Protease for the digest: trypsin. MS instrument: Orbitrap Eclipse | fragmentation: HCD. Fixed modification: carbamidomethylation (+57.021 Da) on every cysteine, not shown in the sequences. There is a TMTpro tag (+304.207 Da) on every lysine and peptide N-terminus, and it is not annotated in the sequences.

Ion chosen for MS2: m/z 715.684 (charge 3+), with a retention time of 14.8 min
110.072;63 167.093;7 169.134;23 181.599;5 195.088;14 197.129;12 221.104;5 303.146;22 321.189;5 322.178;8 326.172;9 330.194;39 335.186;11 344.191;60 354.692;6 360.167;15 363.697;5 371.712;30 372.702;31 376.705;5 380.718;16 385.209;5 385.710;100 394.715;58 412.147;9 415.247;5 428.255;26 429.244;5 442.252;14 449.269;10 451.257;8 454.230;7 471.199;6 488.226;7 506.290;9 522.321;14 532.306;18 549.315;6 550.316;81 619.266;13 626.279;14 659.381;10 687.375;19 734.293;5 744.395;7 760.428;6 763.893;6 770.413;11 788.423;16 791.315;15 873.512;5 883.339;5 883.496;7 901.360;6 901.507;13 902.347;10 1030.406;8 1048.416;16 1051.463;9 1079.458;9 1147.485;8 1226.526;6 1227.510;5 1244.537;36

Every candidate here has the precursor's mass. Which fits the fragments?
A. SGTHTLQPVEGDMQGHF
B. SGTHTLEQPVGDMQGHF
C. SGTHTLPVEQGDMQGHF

Answer: C
Tally of matched b and y ions: 16 for A, 16 for B and 19 for C.

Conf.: very high, 99%
Assignments:
* 385.710 = b5-H2O++
* 550.316 = b3
* 110.072 = H immonium
* 344.191 = b4++
* 394.715 = b5++
* 1244.537 = y11
* 169.134 = internal-PV-CO
* 303.146 = y2
* 687.375 = b4
* 532.306 = b3-H2O
* 788.423 = b5
* 1048.416 = y9
* 360.167 = y3
* 791.315 = y7
* 195.088 = internal-GH
* 626.279 = internal-PVEQGD
* 522.321 = a3
* 442.252 = b6-H2O++
* 901.507 = b6
* 619.266 = y5
* 197.129 = internal-PV
* 770.413 = b5-H2O
* 335.186 = b4-H2O++
* 902.347 = y8-NH3
* 449.269 = b2
* 659.381 = a4
* 326.172 = internal-PVE
* 1030.406 = y9-H2O
* 1147.485 = y10
* 451.257 = b6++
* 883.496 = b6-H2O
* 488.226 = y4
* 454.230 = internal-PVEQ
* 167.093 = internal-GH-CO
* 471.199 = y4-NH3
* 549.315 = b8++
* 1226.526 = y11-H2O
* 763.893 = b12++
* 901.360 = y8-H2O
* 760.428 = a5
* 873.512 = a6
* 1227.510 = y11-NH3
* 734.293 = y6